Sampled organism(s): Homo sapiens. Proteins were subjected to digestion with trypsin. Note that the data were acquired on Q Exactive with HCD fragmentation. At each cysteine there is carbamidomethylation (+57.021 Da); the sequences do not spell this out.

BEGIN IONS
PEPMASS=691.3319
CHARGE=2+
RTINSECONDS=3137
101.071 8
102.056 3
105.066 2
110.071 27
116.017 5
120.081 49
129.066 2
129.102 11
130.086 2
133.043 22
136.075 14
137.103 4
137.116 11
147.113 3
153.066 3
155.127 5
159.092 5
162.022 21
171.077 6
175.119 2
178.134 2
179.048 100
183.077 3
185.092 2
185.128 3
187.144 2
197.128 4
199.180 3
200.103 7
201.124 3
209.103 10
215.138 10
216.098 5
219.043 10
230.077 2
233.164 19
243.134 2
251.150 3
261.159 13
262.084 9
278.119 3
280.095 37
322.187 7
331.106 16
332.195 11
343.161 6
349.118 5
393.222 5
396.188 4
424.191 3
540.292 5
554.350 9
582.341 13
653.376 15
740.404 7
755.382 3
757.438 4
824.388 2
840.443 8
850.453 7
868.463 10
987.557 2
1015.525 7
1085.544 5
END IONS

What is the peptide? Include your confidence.
LFALHASQFSTC (prob. 99%)

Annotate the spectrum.
101.071: immonium Q; 110.071: immonium H; 120.081: immonium F; 133.043: immonium C(cam); 179.048: y1; 185.128: internal-AL; 209.103: internal-HA; 216.098: internal-SQ; 233.164: a2; 251.150: internal-LH; 261.159: b2; 262.084: y2-H2O; 280.095: y2; 322.187: internal-ALH; 332.195: b3; 349.118: y3-H2O; 393.222: internal-ALHA; 424.191: internal-HASQ; 582.341: b5; 653.376: b6; 740.404: b7; 850.453: b8-H2O; 868.463: b8; 1015.525: b9; 1085.544: b10-NH3